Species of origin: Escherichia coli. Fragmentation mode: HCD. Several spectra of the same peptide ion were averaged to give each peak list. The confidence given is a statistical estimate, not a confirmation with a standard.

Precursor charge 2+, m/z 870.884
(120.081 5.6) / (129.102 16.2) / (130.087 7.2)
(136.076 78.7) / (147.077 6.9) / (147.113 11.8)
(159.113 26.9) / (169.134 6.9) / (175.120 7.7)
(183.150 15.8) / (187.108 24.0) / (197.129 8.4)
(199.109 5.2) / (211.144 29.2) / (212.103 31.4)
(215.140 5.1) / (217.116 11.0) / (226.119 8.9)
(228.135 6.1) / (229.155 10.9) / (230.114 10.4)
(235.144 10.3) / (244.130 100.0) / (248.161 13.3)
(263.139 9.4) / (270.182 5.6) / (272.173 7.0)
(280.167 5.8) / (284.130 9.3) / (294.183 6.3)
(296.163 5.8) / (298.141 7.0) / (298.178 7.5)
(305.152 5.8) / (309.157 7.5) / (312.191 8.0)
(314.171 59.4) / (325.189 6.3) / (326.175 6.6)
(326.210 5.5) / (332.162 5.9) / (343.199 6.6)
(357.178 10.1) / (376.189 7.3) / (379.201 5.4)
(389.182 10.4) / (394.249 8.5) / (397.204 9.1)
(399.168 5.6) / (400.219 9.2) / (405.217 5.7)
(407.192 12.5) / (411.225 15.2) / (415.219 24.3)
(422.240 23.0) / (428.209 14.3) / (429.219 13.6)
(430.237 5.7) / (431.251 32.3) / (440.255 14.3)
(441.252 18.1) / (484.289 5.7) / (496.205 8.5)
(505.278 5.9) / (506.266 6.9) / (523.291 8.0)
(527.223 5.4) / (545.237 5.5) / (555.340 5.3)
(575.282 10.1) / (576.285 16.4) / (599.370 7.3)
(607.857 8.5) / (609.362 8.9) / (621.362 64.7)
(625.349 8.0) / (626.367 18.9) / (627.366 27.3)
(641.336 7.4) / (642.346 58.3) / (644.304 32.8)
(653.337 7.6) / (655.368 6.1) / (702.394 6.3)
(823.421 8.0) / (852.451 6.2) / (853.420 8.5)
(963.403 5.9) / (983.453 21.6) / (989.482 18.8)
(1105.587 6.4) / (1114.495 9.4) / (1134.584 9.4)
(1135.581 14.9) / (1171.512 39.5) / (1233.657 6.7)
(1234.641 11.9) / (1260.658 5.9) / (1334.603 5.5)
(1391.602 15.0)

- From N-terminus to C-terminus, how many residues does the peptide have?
  Peptide length = 15 residues.

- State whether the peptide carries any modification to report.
  Yes, the following: carbamidomethylation on C8.

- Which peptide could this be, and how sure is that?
  1. SVYGYGMC[+57.0215]SDPLYTK (prob. 0.99)

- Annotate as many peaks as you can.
  129.10 is y1-H2O; 130.09 is y1-NH3; 136.08 is immonium Y; 147.11 is y1; 159.11 is a2; 187.11 is b2; 248.16 is y2; 326.18 is DPL internal; 332.16 is b3-H2O; 379.20 is a4; 389.18 is b4-H2O; 407.19 is b4; 411.23 is y3; 621.36 is y5; 823.42 is y7; 983.45 is y8; 1114.50 is y9; 1171.51 is y10; 1391.60 is y12

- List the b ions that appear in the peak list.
  b2 and b4.

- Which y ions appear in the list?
  y1, y2, y3, y5, y7, y8, y9, y10 and y12.

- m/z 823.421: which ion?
  The peak at m/z 823.421 is the ion y7, which here means the last 7 residues (SDPLYTK), charge 1+.